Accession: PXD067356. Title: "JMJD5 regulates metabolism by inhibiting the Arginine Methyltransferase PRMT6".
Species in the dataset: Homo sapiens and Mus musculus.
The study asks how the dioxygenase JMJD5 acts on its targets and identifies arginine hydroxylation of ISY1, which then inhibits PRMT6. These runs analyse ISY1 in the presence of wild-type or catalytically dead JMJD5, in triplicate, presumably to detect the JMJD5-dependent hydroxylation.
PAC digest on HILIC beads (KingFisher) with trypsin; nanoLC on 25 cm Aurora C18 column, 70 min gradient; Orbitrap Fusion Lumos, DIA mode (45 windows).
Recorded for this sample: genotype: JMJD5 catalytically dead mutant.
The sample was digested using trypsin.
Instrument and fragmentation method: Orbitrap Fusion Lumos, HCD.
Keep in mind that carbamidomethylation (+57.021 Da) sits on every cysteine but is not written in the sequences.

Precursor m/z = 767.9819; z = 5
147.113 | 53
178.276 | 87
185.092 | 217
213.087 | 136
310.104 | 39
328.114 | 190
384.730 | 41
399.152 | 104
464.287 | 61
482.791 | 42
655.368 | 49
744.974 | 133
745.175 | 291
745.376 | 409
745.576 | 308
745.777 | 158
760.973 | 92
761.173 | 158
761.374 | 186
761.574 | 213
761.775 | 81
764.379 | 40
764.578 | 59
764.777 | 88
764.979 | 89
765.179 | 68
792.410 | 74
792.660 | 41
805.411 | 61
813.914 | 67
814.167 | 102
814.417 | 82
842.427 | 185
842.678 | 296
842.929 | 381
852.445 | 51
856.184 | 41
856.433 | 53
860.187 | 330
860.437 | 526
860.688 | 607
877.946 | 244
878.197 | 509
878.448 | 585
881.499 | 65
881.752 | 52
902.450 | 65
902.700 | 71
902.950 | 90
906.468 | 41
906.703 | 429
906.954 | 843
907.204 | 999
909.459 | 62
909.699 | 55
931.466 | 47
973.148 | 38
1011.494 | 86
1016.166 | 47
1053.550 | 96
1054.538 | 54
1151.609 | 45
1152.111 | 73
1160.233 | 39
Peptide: DPDAANSPIRYSIDRHTDLDRFFTINPEDGFIK [strong, 90%]
Elemental formula: C170H255N47O55
Theoretical neutral mass: 3834.8602 Da
Bonds covered: 10 of 32
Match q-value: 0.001
Observed mass: 3834.873 Da
Ions assigned: 147.113 = y1, 464.287 = y4, 805.411 = y7, 792.410 = y13++, 906.468 = y15++, 744.974 = y32^5, 213.087 = b2, 328.114 = b3, 399.152 = b4, 973.148 = b25+++, 310.104 = b3-H2O, 185.092 = a2, 764.379 = prec-H2O^5, 764.578 = prec-NH3^5, 745.175 = y32^5 isotope, 745.376 = y32^5 2nd isotope, 745.576 = y32^5 3rd isotope, 764.777 = prec-NH3^5 isotope, 764.979 = prec-NH3^5 2nd isotope, 765.179 = prec-NH3^5 3rd isotope